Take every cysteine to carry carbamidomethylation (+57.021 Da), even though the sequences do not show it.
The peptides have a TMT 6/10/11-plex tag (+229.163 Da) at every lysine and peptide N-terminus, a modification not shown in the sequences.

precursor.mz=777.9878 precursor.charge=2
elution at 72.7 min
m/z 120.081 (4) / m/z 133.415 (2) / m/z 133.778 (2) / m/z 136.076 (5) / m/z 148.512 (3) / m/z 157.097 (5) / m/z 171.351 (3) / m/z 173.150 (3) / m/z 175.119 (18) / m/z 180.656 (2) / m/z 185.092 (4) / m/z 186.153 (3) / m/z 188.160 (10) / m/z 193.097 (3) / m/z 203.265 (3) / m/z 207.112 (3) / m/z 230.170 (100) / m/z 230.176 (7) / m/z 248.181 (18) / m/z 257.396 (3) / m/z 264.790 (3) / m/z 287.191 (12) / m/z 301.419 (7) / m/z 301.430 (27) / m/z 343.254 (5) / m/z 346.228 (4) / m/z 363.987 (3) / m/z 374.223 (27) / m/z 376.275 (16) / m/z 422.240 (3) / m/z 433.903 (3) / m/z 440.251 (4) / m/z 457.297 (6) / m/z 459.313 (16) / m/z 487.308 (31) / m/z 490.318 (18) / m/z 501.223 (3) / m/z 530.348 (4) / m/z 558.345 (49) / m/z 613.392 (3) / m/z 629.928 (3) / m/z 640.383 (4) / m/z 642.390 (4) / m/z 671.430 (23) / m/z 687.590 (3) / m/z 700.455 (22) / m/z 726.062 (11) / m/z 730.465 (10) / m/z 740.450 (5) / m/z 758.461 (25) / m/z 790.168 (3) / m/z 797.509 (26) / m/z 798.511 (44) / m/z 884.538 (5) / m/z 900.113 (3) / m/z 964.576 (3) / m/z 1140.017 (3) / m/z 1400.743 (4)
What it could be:
* GSLALSPPLNK [almost certain]
Molecular formula: C65[13C]8H125N15[15N]2O19 | Calculated mass: 1553.9547 Da | Explained intensity: 63% | Cleavages seen: 9 of 10 | Protein match: Intraflagellar transport protein 22 homolog (Ift22, Q9DAI2) | Location: 132-142 | Organism: Mus musculus | Neutral mass: 1553.961 Da | Order not shown by the fragments: P8-L9
Identified fragments: 157.10 internal-SP-CO; 185.09 internal-SP; 230.17 whole tag; 287.19 b1; 346.23 a2; 374.22 b2; 376.28 y1; 422.24 internal-PPLN; 459.31 a3; 487.31 b3; 490.32 y2; 530.35 a4; 558.35 b4; 671.43 b5; 700.46 y4; 730.47 a6; 740.45 b6-H2O; 758.46 b6; 797.51 y5; 884.54 y6

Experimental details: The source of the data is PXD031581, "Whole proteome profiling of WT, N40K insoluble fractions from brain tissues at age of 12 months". In terms of species, the sample is from Mus musculus. Sample details: run type: fraction series; material: hippocampus; time: 12 months of age; extract: RIPA-insoluble fraction (8 M urea, 2% SDS); tmt mix: wild type and N40K transgenic; fraction: 25. Proteins were subjected to digestion with trypsin. The spectra come from Q Exactive HF, and fragmentation was by HCD.